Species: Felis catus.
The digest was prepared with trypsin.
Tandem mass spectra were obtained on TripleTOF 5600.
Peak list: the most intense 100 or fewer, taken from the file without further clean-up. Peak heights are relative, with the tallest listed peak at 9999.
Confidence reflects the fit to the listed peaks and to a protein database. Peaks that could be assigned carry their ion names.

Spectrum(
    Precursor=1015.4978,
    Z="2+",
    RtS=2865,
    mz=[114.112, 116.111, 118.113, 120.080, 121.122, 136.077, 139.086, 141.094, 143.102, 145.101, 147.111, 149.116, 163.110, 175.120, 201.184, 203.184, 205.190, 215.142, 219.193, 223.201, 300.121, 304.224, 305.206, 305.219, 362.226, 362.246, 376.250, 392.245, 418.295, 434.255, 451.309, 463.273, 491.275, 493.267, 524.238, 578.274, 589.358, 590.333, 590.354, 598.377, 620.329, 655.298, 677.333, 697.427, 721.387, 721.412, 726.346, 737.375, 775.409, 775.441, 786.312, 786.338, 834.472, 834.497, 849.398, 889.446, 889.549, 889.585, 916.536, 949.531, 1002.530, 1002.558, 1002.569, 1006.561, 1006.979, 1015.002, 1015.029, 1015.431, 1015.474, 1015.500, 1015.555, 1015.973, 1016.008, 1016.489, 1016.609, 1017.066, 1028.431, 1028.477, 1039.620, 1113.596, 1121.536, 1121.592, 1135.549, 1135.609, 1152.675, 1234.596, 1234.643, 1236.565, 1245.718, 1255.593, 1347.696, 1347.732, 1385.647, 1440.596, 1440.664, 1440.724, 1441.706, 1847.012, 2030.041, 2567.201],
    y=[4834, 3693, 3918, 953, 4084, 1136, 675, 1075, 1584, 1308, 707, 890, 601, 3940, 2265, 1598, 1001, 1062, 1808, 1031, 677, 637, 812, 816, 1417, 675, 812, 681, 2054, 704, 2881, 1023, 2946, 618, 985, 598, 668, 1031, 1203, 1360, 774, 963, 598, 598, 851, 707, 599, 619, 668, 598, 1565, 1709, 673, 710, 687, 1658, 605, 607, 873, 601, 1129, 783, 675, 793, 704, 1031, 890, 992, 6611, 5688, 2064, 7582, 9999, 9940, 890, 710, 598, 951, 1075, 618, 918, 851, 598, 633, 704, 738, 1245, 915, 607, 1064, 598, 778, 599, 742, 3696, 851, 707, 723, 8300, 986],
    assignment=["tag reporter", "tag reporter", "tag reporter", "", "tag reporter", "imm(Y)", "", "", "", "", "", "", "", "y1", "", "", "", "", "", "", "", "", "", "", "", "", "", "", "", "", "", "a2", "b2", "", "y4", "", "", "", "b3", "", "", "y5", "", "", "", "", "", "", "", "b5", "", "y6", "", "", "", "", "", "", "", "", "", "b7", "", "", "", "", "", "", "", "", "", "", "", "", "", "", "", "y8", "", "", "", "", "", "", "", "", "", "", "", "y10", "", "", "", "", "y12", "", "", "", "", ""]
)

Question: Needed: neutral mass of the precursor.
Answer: 2028.981 Da [(m/z − 1.00728) × 2].

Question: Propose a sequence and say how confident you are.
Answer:
- [iTRAQ8plex]-GEVGQNLLEMMAYDR (high, 99%)

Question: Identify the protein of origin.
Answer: RAN binding protein 2 (RANBP2, A0ABI7W1R7), residues 336 to 350.

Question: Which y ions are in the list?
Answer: y1, y4, y5, y6, y8, y10 and y12.

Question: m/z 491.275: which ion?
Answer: You are looking at b2 at m/z 491.275, which corresponds to the first 2 residues (GE), charge 1+.

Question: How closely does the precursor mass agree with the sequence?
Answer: The deviation from the calculated m/z of 1015.5031 is -5.2 ppm.